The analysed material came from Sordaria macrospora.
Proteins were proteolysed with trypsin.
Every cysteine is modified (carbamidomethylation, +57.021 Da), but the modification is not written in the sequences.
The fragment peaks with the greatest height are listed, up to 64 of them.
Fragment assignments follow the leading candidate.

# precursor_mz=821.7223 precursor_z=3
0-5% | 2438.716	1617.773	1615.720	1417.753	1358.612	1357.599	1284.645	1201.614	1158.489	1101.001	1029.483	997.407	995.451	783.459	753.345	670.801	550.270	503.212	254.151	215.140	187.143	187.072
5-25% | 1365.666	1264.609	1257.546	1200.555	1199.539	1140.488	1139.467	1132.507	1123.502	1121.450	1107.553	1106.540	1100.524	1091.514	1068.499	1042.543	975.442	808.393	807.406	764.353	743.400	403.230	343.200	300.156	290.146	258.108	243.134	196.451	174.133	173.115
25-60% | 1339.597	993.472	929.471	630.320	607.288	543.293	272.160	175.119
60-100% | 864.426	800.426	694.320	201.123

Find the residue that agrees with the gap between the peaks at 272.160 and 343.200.
The spacing of 71.040 matches alanine (A), whose residue mass is 71.037.

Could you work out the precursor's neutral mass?
With 1.00728 as the proton mass, (m/z − 1.00728) × 3 = 2462.145 Da.

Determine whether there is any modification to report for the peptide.
Reportable modification: yes; oxidation on M8 and oxidation on M20.

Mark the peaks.
| m/z | ion |
|---|---|
| 175.119 | y1 +R |
| 290.146 | y2 +D |
| 403.230 | y3 +L |
| 550.270 | y4 +M(ox) |
| 607.288 | y5 +G |
| 694.320 | y6 +S |
| 807.406 | y7 +L |
| 864.426 | y8 +G |
| 993.472 | y9 +E |
| 1106.540 | y10 +L |
| 1264.609 | y12 +GT |
| 1365.666 | y13 +T |
| 201.123 | b2 +SI |
| 272.160 | b3 +A |
| 343.200 | b4 +A |
| 1199.539 | b11 |
| 1357.599 | b13 +GT |
| 543.293 | y5-CH4SO |
| 630.320 | y6-CH4SO |
| 743.400 | y7-CH4SO |
| 800.426 | y8-CH4SO |
| 929.471 | y9-CH4SO |
| 1123.502 | y21-NH3++ |
| 254.151 | b3-H2O |
| 1339.597 | b13-H2O |
| 670.801 | b13-NH3++ |
| 187.072 | internal-AD |
| 187.143 | internal-TL-CO |
| 215.140 | internal-TL |
| 243.134 | internal-EL |
| 258.108 | internal-AAD |
| 300.156 | internal-LEG |
| 1107.553 | y10 M+1 |
| 1358.612 | b13 M+1 |

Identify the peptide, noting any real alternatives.
SIAADELM(ox)HNTGTLEGLSGM(ox)LDR (99%)

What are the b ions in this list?
b2, b3, b4, b11 and b13.

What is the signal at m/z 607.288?
At m/z 607.288 the ion is y5, which denotes the last 5 residues (GMLDR), charge 1+.

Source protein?
Serine aminopeptidase S33 domain-containing protein (SMACR_06635, A0A8S8ZP31), residues 191 to 213.